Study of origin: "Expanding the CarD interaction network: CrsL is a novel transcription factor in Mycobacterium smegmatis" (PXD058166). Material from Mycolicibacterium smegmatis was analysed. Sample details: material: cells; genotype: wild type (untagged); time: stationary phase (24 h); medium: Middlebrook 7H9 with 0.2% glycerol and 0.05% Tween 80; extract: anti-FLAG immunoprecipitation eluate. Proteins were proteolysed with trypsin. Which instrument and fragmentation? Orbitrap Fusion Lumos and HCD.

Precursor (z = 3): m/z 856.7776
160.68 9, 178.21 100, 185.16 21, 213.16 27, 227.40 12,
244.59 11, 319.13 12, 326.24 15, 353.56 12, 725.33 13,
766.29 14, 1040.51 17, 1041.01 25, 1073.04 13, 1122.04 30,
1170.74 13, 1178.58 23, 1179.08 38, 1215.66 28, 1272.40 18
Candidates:
#1 VIIYDDEYTAAVAQAETELGKLR [60%]
#2 another sequence or form [40%]
Assigned peaks: a2 185.16 | b2 213.16 | b3 326.24 | y19(2+) 1040.51 | y19(2+) 13C 1041.01 | y20(2+) 1122.04 | y21(2+) 1178.58 | y21(2+) 13C 1179.08 | y11 1215.66